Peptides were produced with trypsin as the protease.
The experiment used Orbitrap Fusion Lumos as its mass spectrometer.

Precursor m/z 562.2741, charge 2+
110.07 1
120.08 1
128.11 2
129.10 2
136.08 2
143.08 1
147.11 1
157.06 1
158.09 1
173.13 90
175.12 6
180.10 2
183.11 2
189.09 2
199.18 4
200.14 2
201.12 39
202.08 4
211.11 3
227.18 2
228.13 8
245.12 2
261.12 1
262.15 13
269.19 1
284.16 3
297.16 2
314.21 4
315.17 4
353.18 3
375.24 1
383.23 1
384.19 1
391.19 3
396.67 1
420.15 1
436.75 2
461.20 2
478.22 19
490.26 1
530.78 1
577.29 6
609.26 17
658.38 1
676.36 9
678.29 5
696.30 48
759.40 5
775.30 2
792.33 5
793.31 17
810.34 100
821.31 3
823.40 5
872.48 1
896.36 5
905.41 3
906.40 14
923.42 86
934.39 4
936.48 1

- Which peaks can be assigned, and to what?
  - 158.09: y1-NH3
- 173.13: a2
- 175.12: y1
- 183.11: b2-H2O
- 199.18: II-CO internal
- 200.14: IN-CO internal
- 201.12: b2
- 202.08: NS internal
- 227.18: II internal
- 228.13: IN internal
- 245.12: y2-NH3
- 262.15: y2
- 297.16: INS-H2O internal
- 314.21: b3
- 315.17: INS internal
- 391.19: y3
- 396.67: y7-H2O++
- 420.15: NSMS internal
- 461.20: y4-NH3
- 478.22: y4
- 609.26: y5
- 678.29: y6-H2O
- 696.30: y6
- 792.33: y7-H2O
- 793.31: y7-NH3
- 810.34: y7
- 905.41: y8-H2O
- 906.40: y8-NH3
- 923.42: y8

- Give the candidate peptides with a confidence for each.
  SIINSMSESR
Conf.: 0.99

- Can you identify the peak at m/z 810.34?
  At m/z 810.34 the ion is y7, which denotes the last 7 residues (NSMSESR), charge 1+.

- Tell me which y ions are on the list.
  y1, y2, y3, y4, y5, y6, y7 and y8.